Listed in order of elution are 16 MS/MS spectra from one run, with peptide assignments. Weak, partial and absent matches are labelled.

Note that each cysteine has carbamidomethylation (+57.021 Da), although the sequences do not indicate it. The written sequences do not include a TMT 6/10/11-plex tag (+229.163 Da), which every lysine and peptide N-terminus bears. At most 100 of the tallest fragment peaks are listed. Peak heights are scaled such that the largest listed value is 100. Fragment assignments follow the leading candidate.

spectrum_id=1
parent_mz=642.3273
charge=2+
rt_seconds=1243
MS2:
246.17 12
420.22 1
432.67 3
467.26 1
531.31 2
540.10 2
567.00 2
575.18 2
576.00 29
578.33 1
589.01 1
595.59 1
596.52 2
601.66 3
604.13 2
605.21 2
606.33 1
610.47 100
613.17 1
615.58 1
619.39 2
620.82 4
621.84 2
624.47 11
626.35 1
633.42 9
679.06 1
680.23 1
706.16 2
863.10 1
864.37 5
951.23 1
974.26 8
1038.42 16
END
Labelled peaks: y2 +AR = 246.17 | b8 = 1038.42 | parent-H2O++ = 633.42
Interpretation: SM(ox)TASLSDAR
Probability correct: 0.60

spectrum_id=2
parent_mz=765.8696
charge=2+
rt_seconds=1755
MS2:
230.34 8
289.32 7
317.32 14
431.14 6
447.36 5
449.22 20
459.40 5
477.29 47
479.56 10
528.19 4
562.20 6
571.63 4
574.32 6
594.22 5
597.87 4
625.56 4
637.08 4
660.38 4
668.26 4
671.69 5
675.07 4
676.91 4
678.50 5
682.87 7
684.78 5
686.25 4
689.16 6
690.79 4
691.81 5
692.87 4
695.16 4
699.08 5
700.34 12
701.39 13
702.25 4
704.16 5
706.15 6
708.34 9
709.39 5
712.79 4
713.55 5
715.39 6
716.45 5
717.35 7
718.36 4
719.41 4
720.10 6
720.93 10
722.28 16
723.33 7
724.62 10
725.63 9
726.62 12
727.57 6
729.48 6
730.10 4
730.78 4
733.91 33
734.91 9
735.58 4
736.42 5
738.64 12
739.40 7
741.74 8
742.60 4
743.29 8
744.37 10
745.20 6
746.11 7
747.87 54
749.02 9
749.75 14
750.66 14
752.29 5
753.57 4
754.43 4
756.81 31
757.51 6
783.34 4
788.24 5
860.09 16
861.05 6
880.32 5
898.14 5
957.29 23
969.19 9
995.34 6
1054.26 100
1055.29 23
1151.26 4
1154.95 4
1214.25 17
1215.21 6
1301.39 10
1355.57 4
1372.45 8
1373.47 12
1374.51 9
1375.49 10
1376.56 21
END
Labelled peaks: y5 = 562.20 | y7 +GS = 706.15 | y9 +PG = 860.09 | y10 +P = 957.29 | y10++ = 479.56 | y11 +P = 1054.26 | y12 +C = 1214.25 | b2 +SC = 477.29 | b8 = 969.19 | y7-NH3 = 689.16 | y8-NH3 = 746.11 | a2 = 449.22 | parent-H2O++ = 756.81 | y9 13C = 861.05 | y11 13C = 1055.29 | y12 13C = 1215.21
Interpretation: SCPPPGGSWGSGR
Probability correct: 0.95
Precursor error: -0.1 ppm | Backbone bonds with an ion: 6 of 12 | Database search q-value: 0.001

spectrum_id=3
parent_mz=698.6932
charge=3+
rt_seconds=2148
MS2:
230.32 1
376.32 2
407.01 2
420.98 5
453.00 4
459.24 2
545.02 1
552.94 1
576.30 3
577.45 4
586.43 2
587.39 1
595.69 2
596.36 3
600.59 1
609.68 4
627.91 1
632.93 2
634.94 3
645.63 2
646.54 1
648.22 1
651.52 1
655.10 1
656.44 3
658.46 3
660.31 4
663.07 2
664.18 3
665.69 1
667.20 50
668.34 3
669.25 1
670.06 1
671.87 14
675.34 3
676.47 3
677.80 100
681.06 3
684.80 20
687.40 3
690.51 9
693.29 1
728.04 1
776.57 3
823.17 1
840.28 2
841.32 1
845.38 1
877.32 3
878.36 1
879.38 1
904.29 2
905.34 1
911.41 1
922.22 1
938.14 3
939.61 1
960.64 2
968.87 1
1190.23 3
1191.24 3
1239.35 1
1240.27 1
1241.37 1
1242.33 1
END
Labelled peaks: y5 = 576.30 | y6 +V = 675.34 | y8 +TT = 877.32 | b6 = 904.29 | b6++ = 453.00 | b16++ = 960.64 | b4-H2O = 687.40 | y8 13C = 878.36 | b6 13C = 905.34
Interpretation: RM(ox)TAAQPSETTVGNMVR
Probability correct: 0.90
Precursor error: +0.8 ppm | Backbone bonds with an ion: 5 of 16 | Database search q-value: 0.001

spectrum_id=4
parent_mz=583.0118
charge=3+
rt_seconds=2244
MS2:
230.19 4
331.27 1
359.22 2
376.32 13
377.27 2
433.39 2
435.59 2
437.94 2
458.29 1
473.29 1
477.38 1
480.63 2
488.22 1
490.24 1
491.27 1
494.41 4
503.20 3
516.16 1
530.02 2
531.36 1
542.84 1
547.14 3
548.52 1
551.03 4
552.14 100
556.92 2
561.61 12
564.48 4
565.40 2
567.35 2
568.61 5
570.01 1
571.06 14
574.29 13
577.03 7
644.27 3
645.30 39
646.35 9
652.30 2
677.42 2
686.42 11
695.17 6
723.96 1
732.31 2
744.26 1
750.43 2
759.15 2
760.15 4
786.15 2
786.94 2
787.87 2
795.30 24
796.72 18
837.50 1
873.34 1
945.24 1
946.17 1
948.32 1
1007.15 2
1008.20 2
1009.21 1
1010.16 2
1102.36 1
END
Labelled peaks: y1 +K = 376.32 | y4 +GPD = 645.30 | y5 +D = 760.15 | y8++ +GKL = 644.27 | y9++ +T = 695.17 | b5++ = 494.41 | b6++ +D = 552.14 | b9++ +GPD = 686.42 | parent-H2O+++ = 577.03 | y1 13C = 377.27 | y4 13C = 646.35
Interpretation: ETGKLDGPDK
Probability correct: 0.95
Precursor error: +0.2 ppm | Backbone bonds with an ion: 5 of 9 | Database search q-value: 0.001

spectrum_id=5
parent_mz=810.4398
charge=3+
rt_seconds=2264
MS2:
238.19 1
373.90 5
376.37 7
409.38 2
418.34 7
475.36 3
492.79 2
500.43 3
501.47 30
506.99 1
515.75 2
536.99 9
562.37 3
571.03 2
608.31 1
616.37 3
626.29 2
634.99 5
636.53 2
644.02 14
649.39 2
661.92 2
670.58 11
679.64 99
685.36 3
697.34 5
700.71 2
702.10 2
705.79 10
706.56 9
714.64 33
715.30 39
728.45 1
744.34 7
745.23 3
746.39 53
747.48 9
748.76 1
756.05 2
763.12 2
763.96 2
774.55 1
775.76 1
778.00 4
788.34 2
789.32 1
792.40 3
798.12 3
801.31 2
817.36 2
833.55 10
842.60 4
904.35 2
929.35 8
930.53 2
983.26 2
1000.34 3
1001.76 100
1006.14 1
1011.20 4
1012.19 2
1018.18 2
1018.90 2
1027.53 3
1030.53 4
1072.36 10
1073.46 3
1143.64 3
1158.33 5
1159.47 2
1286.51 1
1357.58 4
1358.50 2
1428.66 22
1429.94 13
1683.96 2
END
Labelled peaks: y1 +K = 376.37 | y2 +V = 475.36 | y3 +S = 562.37 | y4 +S = 649.39 | y5 +P = 746.39 | y5++ = 373.90 | y6 +A = 817.36 | y7 +S = 904.35 | y8 +P = 1001.76 | y8++ = 501.47 | y9 +A = 1072.36 | y9++ = 536.99 | y10 +A = 1143.64 | y11++ +Q = 636.53 | b2 +ST = 418.34 | b4 +PT = 616.37 | b5 +Q = 744.34 | b7 +GQ = 929.35 | b8 +T = 1030.53 | b10++ +QQ = 644.02 | b11 +A = 1357.58 | b11++ = 679.64 | b12 +A = 1428.66 | b12++ = 715.30 | b15++ +PSA = 842.60 | b19++ = 1027.53 | b10-H2O++ = 634.99 | b11-H2O++ = 670.58 | b12-H2O++ = 705.79 | b15-H2O++ = 833.55 | b5 13C = 745.23 | y5 13C = 747.48 | b7 13C = 930.53 | y9 13C = 1073.46 | b11 13C = 1358.50
Interpretation: STPTQGQTQQAAPSAPSSVK
Probability correct: 0.99
Precursor error: +0.5 ppm | Backbone bonds with an ion: 16 of 19 | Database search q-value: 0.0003

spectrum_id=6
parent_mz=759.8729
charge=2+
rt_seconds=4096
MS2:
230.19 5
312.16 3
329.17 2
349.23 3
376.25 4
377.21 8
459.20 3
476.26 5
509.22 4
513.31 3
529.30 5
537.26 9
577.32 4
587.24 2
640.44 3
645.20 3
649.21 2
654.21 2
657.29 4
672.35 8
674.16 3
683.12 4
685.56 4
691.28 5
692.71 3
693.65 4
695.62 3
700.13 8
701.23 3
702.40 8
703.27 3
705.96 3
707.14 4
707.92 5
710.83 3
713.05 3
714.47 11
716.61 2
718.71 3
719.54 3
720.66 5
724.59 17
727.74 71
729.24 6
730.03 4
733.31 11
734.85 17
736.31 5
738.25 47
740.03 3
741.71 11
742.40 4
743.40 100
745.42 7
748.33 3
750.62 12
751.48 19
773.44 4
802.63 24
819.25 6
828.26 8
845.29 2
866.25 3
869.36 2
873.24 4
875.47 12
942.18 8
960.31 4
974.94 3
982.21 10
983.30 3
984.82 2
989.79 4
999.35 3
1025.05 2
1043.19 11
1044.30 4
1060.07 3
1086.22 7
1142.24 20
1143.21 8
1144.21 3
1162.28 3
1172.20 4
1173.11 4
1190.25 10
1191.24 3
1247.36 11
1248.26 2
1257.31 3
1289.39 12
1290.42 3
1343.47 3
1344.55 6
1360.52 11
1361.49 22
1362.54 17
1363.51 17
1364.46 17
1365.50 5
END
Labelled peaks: y7 = 819.25 | y8 +Y = 982.21 | y9 +C = 1142.24 | b3 +FCY = 700.13 | b4 +Q = 828.26 | b5 +N = 942.18 | b6 +T = 1043.19 | b7 +F = 1190.25 | b8 +G = 1247.36 | y6-NH3 = 674.16 | a7 = 1162.28 | parent-H2O++ = 750.62 | parent-NH3++ = 751.48 | b3 13C = 701.23 | y8 13C = 983.30 | b6 13C = 1044.30 | y9 13C = 1143.21 | b7 13C = 1191.24 | b8 13C = 1248.26
Interpretation: FCYQNTFGPR
Probability correct: 0.99
Precursor error: +1.6 ppm | Backbone bonds with an ion: 8 of 9 | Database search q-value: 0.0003

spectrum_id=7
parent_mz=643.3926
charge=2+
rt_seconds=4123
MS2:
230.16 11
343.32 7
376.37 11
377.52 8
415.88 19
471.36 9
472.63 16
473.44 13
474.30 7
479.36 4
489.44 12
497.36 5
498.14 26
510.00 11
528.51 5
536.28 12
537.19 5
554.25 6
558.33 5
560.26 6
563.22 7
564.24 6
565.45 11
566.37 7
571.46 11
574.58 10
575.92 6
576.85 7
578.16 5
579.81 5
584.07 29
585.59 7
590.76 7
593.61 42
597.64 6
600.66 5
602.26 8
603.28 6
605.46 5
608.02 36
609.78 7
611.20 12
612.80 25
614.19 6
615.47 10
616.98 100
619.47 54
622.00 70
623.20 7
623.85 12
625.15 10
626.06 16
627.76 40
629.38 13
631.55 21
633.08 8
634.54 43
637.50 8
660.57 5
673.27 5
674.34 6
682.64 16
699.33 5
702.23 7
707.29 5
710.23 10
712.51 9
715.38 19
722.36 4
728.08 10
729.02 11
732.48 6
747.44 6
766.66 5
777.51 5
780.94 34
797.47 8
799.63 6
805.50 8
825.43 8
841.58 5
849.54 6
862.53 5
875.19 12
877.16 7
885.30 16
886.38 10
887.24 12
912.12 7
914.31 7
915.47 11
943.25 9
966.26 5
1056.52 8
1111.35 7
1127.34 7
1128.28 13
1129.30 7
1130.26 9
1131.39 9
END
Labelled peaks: b1 +L = 343.32 | b2 +Q = 471.36 | b4 +IQ = 712.51 | b5 +L = 825.43 | y7-H2O or a5 = 797.47 | parent-H2O++ = 634.54
Interpretation: LQIQLSAQR
Probability correct: 0.90
Precursor error: -0.8 ppm | Backbone bonds with an ion: 4 of 8 | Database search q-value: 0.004

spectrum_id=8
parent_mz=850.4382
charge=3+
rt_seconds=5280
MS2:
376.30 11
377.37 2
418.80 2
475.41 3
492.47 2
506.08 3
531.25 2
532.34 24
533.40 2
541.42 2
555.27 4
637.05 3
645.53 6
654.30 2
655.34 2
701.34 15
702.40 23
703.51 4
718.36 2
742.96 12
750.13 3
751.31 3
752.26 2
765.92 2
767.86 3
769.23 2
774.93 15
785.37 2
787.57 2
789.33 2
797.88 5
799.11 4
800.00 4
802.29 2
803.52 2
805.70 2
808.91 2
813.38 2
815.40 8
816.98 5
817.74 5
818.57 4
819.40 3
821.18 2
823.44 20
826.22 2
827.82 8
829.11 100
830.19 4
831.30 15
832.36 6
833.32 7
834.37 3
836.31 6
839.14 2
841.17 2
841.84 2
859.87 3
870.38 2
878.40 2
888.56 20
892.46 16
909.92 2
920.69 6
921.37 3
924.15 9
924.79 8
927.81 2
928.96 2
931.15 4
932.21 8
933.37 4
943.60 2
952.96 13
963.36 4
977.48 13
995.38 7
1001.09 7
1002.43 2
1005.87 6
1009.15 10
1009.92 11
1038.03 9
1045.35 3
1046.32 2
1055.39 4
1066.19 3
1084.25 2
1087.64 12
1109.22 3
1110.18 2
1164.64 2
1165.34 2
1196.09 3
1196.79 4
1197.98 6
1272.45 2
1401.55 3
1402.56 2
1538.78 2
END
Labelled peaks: y1 +K = 376.30 | y2 +V = 475.41 | y3 +G = 532.34 | y4 +L = 645.53 | y5 +G = 702.40 | y7 +GE = 888.56 | y12++ = 785.37 | b5++ = 418.80 | b8++ +SGE = 555.27 | b10 +YE = 1401.55 | b10++ = 701.34 | b11++ +M(ox) = 774.93 | b12++ +L = 831.30 | b13++ +G = 859.87 | b14++ +E = 924.79 | b15++ +G = 952.96 | b16++ +L = 1009.92 | b17++ +G = 1038.03 | b18++ +V = 1087.64 | y1 13C = 377.37 | y3 13C = 533.40 | y5 13C = 703.51 | b10 13C = 1402.56
Interpretation: RTGYESGEYEM(ox)LGEGLGVK
Probability correct: 0.99
Precursor error: +1.7 ppm | Backbone bonds with an ion: 12 of 18 | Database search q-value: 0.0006

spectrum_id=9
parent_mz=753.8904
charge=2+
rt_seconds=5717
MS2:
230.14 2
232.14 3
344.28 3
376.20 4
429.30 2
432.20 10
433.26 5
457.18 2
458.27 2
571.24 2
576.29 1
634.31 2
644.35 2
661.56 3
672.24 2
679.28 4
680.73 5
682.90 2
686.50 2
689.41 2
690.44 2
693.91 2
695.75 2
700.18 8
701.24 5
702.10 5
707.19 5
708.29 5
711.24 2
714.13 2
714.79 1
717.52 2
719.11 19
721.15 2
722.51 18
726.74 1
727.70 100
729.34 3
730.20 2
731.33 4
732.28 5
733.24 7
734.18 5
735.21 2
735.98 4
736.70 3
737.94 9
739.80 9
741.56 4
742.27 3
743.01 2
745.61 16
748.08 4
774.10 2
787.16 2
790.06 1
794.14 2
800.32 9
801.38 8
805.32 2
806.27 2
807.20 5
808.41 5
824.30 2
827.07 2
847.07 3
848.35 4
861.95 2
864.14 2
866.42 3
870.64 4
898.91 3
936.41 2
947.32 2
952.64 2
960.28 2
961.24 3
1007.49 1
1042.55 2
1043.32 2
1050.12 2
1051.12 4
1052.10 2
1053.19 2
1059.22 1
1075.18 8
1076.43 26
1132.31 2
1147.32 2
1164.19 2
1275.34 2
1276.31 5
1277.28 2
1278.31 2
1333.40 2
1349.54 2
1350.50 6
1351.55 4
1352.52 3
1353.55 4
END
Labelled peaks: y2 +GR = 232.14 | y4 +AE = 432.20 | y7 +FLD = 807.20 | b2 +NL = 457.18 | b4 +NE = 700.18 | b6 +FL = 960.28 | b7 +D = 1075.18 | parent-NH3++ = 745.61 | b4 13C = 701.24
Interpretation: NLNEFLDAEGR
Probability correct: 0.90
Precursor error: -1.0 ppm | Backbone bonds with an ion: 5 of 10 | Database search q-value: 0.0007

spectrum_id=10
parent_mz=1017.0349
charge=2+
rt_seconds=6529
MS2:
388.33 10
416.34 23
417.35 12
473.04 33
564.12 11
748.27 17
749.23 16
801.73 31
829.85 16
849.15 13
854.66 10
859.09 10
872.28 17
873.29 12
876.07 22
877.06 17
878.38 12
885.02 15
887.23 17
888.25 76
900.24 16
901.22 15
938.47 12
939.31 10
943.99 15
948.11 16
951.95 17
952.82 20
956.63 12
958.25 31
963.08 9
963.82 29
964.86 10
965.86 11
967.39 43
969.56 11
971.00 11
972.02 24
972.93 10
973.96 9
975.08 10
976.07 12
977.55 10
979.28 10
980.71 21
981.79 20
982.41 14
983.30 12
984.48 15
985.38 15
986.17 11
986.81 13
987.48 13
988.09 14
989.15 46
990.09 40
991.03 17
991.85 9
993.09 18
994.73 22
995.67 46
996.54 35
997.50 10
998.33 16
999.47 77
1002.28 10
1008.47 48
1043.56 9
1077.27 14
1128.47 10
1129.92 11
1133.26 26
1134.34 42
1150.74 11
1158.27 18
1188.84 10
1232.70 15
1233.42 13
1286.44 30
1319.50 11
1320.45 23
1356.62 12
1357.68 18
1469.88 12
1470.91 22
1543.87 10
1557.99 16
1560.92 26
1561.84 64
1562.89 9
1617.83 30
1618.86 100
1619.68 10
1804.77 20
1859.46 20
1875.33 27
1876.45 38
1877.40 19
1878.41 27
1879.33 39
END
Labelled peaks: y5 = 564.12 | y7 +AL = 748.27 | y12 = 1232.70 | y16 = 1560.92 | y17 +G = 1617.83 | b1 +W = 416.34 | b2 +G = 473.04 | b12 = 1356.62 | b13 +L = 1469.88 | a1 = 388.33 | parent-H2O++ = 1008.47
Interpretation: WGPGSSVGSLQALSSSQR
Probability correct: 0.98
Precursor error: +0.6 ppm | Backbone bonds with an ion: 6 of 17 | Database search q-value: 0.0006

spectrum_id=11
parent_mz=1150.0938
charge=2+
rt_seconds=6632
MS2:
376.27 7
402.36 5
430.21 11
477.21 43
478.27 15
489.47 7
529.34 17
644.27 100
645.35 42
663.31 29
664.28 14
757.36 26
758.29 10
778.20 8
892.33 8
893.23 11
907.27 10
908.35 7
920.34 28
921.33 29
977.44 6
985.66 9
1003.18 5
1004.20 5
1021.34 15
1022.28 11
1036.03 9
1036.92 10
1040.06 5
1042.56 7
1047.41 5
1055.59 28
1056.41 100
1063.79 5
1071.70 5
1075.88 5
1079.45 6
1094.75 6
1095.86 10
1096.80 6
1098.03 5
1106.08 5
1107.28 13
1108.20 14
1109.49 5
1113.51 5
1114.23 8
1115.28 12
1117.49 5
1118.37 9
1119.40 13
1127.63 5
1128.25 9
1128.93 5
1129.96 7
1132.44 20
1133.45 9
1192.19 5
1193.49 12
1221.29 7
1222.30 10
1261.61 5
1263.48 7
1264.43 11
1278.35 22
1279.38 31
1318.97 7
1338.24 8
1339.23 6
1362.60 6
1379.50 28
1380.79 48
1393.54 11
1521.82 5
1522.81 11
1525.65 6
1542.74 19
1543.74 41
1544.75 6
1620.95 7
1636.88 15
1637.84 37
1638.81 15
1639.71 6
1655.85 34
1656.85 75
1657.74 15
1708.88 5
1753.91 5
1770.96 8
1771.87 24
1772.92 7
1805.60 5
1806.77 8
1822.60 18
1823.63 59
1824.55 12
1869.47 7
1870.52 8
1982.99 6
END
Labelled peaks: y1 +K = 376.27 | y2 +T = 477.21 | y4 +AD = 663.31 | y5 +D = 778.20 | y6 +E = 907.27 | y8 +AE = 1107.28 | y9 +N = 1221.29 | y10 +G = 1278.35 | y11 +T = 1379.50 | y12 +Y = 1542.74 | y13 +L = 1655.85 | y14 +D = 1770.96 | y16 +IV = 1982.99 | b2 +SI = 430.21 | b3 +V = 529.34 | b4 +D = 644.27 | b5 +L = 757.36 | b6 +Y = 920.34 | b7 +T = 1021.34 | b10 +GNA = 1263.48 | b12 +EE = 1521.82 | b13 +D = 1636.88 | b15 +AD = 1822.60 | y10-NH3 = 1261.61 | y11-NH3 = 1362.60 | y12-NH3 = 1525.65 | b15-NH3 = 1805.60 | a2 = 402.36 | a6 = 892.33 | y2 13C = 478.27 | b4 13C = 645.35 | y4 13C = 664.28 | b5 13C = 758.29 | y6 13C = 908.35 | b7 13C = 1022.28
Interpretation: SIVDLYTGNAEEDADTK
Probability correct: 0.99
Precursor error: +4.2 ppm | Backbone bonds with an ion: 15 of 16 | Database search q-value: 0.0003

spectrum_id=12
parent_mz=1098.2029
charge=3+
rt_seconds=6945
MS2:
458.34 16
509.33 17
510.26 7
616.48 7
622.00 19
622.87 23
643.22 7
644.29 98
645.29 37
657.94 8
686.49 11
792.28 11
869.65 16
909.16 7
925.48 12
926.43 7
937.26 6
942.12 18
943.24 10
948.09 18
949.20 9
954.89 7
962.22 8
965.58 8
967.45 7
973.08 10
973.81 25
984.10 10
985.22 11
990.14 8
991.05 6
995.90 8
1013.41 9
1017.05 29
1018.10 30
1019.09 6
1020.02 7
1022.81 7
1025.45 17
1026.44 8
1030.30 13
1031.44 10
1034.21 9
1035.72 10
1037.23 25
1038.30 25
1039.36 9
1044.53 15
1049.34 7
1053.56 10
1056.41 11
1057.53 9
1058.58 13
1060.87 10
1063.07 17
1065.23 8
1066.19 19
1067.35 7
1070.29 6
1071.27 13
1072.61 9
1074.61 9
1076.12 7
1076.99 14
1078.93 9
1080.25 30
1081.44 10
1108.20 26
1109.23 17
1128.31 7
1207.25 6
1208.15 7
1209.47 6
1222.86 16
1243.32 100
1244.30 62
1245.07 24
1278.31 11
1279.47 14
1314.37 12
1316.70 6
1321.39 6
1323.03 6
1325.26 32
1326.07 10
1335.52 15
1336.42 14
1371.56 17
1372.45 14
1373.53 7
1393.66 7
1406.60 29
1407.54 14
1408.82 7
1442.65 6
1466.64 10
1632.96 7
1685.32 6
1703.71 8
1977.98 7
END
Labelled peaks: y8 = 792.28 | y10 +PQ = 1017.05 | y12 +PE = 1243.32 | y12++ = 622.00 | y13 +A = 1314.37 | y14 +G = 1371.56 | y15 +A = 1442.65 | y21++ = 1044.53 | y27++ = 1325.26 | b3 +DIW = 644.29 | b6 +PPA = 909.16 | b7 +Q = 1037.23 | b8 +A = 1108.20 | b11 +PTS = 1393.66 | b18++ = 1025.45 | b23++ = 1279.47 | b24++ +S = 1323.03 | b3 13C = 645.29 | b8 13C = 1109.23 | y12 13C = 1244.30 | y14 13C = 1372.45
Interpretation: DIWPPAQAPTSSQELAGAPEPQGSCAQGGR
Probability correct: 0.90
Precursor error: +2.6 ppm | Backbone bonds with an ion: 14 of 29 | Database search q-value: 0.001

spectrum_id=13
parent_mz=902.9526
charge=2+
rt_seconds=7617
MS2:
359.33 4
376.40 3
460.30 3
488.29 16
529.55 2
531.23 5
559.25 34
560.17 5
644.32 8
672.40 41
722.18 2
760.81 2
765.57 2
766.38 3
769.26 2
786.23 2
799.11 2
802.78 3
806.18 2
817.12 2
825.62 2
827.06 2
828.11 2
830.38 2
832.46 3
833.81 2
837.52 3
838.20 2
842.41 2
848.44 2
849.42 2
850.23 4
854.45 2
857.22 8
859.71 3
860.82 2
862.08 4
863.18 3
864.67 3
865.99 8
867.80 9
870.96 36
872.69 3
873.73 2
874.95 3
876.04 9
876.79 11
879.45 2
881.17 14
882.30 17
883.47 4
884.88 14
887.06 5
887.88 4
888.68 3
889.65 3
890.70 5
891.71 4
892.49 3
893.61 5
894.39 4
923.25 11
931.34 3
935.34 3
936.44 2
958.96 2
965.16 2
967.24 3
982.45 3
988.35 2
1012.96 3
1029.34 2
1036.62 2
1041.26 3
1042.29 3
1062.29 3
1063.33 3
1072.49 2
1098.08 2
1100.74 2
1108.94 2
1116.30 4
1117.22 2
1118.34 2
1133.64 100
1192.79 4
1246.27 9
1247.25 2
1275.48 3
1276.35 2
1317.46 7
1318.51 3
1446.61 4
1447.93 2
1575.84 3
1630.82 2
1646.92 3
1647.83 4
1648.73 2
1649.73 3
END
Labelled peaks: y7 = 923.25 | y9 +PL = 1133.64 | y10 +I = 1246.27 | y11 +A = 1317.46 | y12 +E = 1446.61 | b1 +E = 359.33 | b2 +E = 488.29 | b3 +A = 559.25 | b4 +I = 672.40 | b5 +P = 769.26 | b6 +L = 882.30 | b12 = 1630.82 | a2 = 460.30 | a3 = 531.23 | a4 = 644.32 | b3 13C = 560.17 | b6 13C = 883.47 | y10 13C = 1247.25 | y11 13C = 1318.51
Interpretation: EEAIPLPCMCVTR
Probability correct: 0.99
Precursor error: +1.2 ppm | Backbone bonds with an ion: 7 of 12 | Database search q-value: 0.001

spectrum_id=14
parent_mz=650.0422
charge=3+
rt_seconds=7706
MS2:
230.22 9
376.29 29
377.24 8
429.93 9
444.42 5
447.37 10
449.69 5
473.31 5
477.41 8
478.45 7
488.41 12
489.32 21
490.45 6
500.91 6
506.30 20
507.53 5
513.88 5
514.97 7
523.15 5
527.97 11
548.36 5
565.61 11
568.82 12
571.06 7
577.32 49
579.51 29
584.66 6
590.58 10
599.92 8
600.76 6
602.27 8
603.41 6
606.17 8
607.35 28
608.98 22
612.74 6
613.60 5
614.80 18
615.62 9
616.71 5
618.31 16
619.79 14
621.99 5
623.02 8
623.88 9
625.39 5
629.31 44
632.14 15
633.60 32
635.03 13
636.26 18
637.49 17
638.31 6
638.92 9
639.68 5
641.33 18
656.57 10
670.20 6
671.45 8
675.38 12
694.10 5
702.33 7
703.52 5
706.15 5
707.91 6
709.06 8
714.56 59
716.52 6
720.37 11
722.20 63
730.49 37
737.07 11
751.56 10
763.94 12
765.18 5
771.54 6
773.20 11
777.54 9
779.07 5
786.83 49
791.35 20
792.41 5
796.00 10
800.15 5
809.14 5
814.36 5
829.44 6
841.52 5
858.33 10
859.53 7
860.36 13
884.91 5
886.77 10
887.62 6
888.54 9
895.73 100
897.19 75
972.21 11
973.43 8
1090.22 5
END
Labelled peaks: y1 +K = 376.29 | y2 +A = 447.37 | y3 +C = 607.35 | y4 +I = 720.37 | y5 +A = 791.35 | y9++ = 623.88 | y11++ +PV = 722.20 | b2 +FE = 506.30 | b5 +PVR = 858.33 | b5++ = 429.93 | b7++ +GL = 514.97 | b8++ +E = 579.51 | b10++ +AI = 671.45 | b11++ +C = 751.56 | b5-NH3 = 841.52 | b9++ or y9-H2O++ = 614.80 | b12++ or y12++ = 786.83 | y5 13C = 792.41
Interpretation: FEPVRGLEAICAK
Probability correct: 0.99
Precursor error: +1.5 ppm | Backbone bonds with an ion: 9 of 12 | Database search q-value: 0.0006

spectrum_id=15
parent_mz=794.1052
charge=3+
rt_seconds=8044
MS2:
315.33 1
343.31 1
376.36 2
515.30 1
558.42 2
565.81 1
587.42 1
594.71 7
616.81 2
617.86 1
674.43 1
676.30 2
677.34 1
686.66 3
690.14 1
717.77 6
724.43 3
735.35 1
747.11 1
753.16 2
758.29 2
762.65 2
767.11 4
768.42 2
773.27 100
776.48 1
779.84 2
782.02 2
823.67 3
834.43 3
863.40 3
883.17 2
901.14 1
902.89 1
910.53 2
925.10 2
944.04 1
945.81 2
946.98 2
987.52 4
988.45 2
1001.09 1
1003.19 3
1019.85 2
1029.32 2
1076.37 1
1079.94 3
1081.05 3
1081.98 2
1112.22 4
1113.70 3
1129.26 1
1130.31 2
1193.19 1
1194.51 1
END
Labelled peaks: y16++ = 945.81
Interpretation: IM(ox)ASSPDMDLATVSALRK
Probability correct: 0.90
Precursor error: +1.3 ppm | Backbone bonds with an ion: 1 of 17 | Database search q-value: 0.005

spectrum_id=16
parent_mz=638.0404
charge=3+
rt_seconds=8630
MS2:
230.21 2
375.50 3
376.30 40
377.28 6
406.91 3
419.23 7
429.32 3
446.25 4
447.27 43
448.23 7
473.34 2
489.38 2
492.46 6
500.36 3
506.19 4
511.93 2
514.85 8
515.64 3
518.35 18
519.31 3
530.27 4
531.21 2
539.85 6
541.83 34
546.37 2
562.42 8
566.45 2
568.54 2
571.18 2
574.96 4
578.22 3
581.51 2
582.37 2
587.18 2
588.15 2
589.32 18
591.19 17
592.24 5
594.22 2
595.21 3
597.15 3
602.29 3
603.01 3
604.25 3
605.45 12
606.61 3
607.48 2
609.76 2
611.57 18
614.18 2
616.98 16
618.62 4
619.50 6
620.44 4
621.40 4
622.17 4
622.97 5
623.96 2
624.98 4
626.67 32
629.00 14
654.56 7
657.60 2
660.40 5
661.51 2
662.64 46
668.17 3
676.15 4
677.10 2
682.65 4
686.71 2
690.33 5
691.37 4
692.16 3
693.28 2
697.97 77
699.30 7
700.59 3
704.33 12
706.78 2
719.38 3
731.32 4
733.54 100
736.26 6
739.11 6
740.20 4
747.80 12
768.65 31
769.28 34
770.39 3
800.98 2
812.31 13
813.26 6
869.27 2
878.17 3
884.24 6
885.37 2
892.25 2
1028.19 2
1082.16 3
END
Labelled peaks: y1 +K = 376.30 | y2 +A = 447.27 | y3 +A = 518.35 | y4 +A = 589.32 | y5 +A = 660.40 | b7++ = 541.83 | b8++ +V = 591.19 | b9++ +A = 626.67 | b10++ +A = 662.64 | b11++ +A = 697.97 | b12++ +A = 733.54 | b13++ +A = 769.28 | y1 13C = 377.28 | y2 13C = 448.23 | y3 13C = 519.31 | y5 13C = 661.51
Interpretation: WVEPQNVVAAAAAK
Probability correct: 0.99
Precursor error: +0.5 ppm | Backbone bonds with an ion: 7 of 13 | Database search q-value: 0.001

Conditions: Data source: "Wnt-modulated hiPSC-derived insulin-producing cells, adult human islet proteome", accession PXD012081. Species: Homo sapiens. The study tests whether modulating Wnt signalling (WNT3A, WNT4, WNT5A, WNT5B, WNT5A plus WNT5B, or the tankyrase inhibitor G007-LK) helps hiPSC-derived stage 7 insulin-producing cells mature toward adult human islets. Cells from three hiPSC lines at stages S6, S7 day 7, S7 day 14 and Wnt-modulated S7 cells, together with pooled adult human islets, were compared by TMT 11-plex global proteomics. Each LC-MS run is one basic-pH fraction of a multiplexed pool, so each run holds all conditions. Experimental condition: run type: fraction series; material: hiPSC-derived pancreatic endocrine cells and adult pancreatic islets (mixed in TMT pool); extract: basic pH reversed-phase peptide fraction. Digestion was done with trypsin. Setup: Orbitrap Fusion, CID. Fragment tolerance: 0.5 m/z.